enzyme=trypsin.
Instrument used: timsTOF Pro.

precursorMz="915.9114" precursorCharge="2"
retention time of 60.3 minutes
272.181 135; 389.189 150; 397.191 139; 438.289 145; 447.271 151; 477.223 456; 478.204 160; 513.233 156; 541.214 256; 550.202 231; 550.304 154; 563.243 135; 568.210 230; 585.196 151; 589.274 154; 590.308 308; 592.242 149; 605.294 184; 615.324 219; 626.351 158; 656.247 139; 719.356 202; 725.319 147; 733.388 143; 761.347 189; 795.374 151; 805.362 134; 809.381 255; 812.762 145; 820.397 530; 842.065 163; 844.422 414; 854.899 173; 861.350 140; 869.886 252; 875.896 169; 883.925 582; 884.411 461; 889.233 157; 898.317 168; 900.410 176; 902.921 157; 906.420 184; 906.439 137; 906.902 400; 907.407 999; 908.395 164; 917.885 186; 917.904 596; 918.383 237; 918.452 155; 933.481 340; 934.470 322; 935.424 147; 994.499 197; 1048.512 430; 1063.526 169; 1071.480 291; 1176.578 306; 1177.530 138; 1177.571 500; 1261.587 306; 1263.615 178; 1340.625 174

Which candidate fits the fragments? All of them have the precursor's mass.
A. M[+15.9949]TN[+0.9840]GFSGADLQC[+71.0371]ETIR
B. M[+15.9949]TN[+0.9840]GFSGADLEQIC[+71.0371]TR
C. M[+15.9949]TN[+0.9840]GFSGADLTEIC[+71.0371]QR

Answer: C
The number of matched b and y ions is 7 for A, 7 for B and 10 for C.

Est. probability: 95%
Matched peaks:
mz,ion
907.407,precursor-NH3 2+
820.397,y6
477.223,y3
1048.512,y8
906.902,precursor-H2O 2+
933.481,y7
590.308,y4
1176.578,y10
550.202,b5-H2O
568.210,b5
719.356,y5
1263.615,y11
898.317,b9